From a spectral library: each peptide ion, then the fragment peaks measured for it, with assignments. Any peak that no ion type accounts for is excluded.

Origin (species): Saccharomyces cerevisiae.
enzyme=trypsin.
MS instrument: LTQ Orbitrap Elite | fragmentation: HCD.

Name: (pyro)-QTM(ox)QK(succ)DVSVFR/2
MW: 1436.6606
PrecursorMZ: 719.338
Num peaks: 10
322.1887 44 y2
342.1134 18 b3-H2O
360.1249 20 b3
377.1516 17 internal-TM(ox)Q
508.2851 80 y4
710.3364 47 precursor-H2O^2
716.2991 36 b5
722.3878 100 y6
950.5043 39 y7
1078.5621 22 y8
Match probability: 99%

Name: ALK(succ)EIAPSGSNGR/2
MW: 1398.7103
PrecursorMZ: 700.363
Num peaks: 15
185.1283 9 b2
358.1621 7 internal-K(succ)E
413.2398 36 b3
471.2472 11 internal-LK(succ)E
542.2811 42 b4
608.2990 21 y11^2
613.3173 5 b12^2
655.3759 19 b5
664.8369 5 y12^2
674.3218 100 y7
726.4137 17 b6
745.3591 70 y8
858.4394 44 y9
987.4861 51 y10
1215.6149 8 y11
Match probability: 99%

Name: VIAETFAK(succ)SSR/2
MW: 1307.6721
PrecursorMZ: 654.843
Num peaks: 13
185.1653 49 a2
201.0866 7 internal-AE
213.1600 44 b2
284.1965 13 b3
349.1849 12 y3
413.2387 7 b4
448.7268 9 y7^2
577.2938 13 y4
648.3331 21 y5
795.4057 19 y6
896.4428 33 y7
1025.4884 30 y8
1096.5261 100 y9
Match probability: 99%

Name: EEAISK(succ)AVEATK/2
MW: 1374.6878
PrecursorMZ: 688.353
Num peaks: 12
147.1131 10 y1
231.0966 13 a2
259.0922 31 b2
312.1191 12 b3-H2O
330.1305 26 b3
448.2438 18 y4
618.3495 29 y6
679.3582 17 precursor-H2O^2
846.4653 13 y7
933.4885 100 y8
1046.5825 31 y9
1117.6146 37 y10
Match probability: 99%